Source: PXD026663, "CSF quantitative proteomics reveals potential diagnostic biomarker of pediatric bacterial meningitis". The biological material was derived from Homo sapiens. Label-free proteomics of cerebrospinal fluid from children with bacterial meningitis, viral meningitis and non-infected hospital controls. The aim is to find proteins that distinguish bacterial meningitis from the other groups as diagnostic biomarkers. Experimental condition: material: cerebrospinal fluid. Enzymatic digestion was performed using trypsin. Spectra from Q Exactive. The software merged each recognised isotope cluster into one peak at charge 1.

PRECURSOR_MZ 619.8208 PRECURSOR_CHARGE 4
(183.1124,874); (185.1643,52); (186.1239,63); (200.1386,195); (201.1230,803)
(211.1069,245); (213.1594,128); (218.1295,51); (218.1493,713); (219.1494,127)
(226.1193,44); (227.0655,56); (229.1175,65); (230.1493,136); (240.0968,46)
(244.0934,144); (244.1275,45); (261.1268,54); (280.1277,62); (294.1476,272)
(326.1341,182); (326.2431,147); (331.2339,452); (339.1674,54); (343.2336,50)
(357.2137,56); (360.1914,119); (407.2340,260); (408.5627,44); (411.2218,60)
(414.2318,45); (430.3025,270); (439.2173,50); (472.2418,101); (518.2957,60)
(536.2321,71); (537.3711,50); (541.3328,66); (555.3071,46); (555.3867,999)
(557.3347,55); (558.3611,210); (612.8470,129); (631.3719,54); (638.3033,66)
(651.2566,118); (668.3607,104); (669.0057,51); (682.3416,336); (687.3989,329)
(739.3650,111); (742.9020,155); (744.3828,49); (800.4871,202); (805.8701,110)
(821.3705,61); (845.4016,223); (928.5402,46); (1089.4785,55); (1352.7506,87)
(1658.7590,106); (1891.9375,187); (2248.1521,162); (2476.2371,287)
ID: EVDLKDYEDQQK[+57.0215]QLEQVIAK
ID confidence: 0.75
Other contenders: n/a
Precursor neutral mass: 2475.254 Da
Fragment assignments: 218.15 y2; 331.23 y3; 430.30 y4; 558.36 y5; 687.40 y6; 800.49 y7; 928.54 y8; 557.33 y9++; 742.90 y12++; 1891.94 y15; 2248.15 y18; 229.12 b2; 200.14 y2-H2O; 541.33 y5-NH3; 612.85 y10-NH3++; 1352.75 y11-NH3; 211.11 b2-H2O; 326.13 b3-H2O; 439.22 b4-H2O; 682.34 b6-H2O; 845.40 b7-H2O; 1089.48 b9-H2O; 1658.76 b13-H2O; 201.12 a2; 185.16 int(VI-CO); 213.16 int(VI); 244.09 int(DQ); 244.13 int(KD); 357.21 int(DLK); 472.24 int(DLKD); 536.23 int(KDYE)